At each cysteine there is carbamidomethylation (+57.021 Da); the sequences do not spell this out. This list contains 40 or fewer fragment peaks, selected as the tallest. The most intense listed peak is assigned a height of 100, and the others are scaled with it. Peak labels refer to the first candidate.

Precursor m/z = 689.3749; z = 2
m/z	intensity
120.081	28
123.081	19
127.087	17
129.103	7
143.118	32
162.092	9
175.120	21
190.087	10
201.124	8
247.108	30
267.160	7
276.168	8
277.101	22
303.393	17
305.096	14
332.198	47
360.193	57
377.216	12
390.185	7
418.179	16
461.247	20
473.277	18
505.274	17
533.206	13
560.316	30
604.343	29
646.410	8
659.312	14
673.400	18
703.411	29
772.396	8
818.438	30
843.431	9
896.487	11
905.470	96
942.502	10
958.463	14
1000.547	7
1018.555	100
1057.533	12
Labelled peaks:
m/z 175.12: y1 +R
m/z 276.17: y2 +T
m/z 377.22: y3 +T
m/z 505.27: y4 +Q
m/z 604.34: y5 +V
m/z 703.41: y6 +V
m/z 818.44: y7 +D
m/z 905.47: y8 +S
m/z 1018.56: y9 +L
m/z 190.09: b1 +(+42.01)-F
m/z 247.11: b2 +G
m/z 360.19: b3 +I
m/z 473.28: b4 +L
m/z 1000.55: y9-H2O
m/z 162.09: a1
m/z 332.20: a3
m/z 201.12: internal LS
m/z 120.08: imm F
Top candidate: (+42.01)-FGILSDVVQTTR (highly likely, 90%)
PTMs: acetylation on the N-terminus | Formula: C61H100N16O20 | Precursor mass error: +3.8 ppm | Cleavages seen: 11 of 11 | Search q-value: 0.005

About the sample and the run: The material is from Methanococcus maripaludis. Recorded for this sample: strain: JJ (DSM 2067); genome: CP026606; material: cells; medium: McSe medium. The peptides come from proteins digested with trypsin. The mass spectrometer used was Q Exactive, with HCD as the fragmentation method.